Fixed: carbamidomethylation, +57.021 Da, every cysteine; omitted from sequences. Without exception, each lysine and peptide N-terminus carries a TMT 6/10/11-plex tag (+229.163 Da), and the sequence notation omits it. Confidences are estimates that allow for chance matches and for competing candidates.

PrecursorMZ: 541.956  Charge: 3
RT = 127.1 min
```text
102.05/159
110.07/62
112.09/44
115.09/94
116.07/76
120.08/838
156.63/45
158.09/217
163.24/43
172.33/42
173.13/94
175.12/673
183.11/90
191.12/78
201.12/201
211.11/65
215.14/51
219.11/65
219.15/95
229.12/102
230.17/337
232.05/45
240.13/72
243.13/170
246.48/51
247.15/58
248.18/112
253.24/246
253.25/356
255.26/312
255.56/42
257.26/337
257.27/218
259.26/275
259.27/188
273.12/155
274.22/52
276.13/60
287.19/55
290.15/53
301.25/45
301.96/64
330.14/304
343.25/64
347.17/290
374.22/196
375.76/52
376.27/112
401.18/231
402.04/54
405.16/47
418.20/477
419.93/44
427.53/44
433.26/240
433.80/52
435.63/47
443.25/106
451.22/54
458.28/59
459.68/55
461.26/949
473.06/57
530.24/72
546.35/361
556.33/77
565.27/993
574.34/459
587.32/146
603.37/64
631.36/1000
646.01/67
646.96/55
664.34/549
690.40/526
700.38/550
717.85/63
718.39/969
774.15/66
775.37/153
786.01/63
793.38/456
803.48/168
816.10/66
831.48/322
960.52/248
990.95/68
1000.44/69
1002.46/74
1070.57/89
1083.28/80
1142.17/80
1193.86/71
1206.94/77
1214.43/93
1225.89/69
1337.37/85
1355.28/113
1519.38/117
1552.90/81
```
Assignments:
| m/z | ion |
|---|---|
| 102.05 | Imm-E |
| 112.09 | Imm-R-NH3 |
| 120.08 | Imm-F |
| 158.09 | y1-NH3 |
| 173.13 | int. SI-CO |
| 175.12 | y1 |
| 183.11 | int. SI-H2O |
| 191.12 | int. FA-CO |
| 201.12 | int. SI |
| 211.11 | int. EV-H2O |
| 215.14 | int. LE-CO |
| 219.11 | int. FA |
| 219.15 | int. VF-CO |
| 229.12 | int. EV |
| 230.17 | tag ion |
| 243.13 | int. LE |
| 247.15 | int. VF |
| 273.12 | y2-NH3 |
| 276.13 | int. FAG |
| 287.19 | b1 |
| 290.15 | y2 |
| 330.14 | y3-NH3 |
| 347.17 | y3 |
| 374.22 | b2 |
| 401.18 | y4-NH3 |
| 418.20 | y4 |
| 433.26 | a3 |
| 443.25 | b3-H2O |
| 461.26 | b3 |
| 546.35 | a4 |
| 556.33 | b4-H2O |
| 565.27 | y5 |
| 574.34 | b4 |
| 603.37 | a5 |
| 631.36 | b5 |
| 664.34 | y6 |
| 690.40 | a6 |
| 700.38 | b6-H2O |
| 718.39 | b6 |
| 775.37 | y7-H2O |
| 793.38 | y7 |
| 803.48 | a7 |
| 831.48 | b7 |
| 960.52 | b8 |
Candidates: {"GSSIGSLEVFAGDR": "99%"}
Calculated monoisotopic mass: 1622.8467 Da
Share of listed intensity explained: 72%
Bond coverage: 13 of 13
From protein: Uncharacterized protein (MGAL_10B013252, A0A8B6GPB5)
Residues: 962-975
Taxon: Mytilus galloprovincialis
Residues the ladder does not order: none

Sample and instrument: The sample was prepared from Mytilus galloprovincialis. The proteins were cleaved with trypsin. Spectra were acquired on LTQ Orbitrap Elite.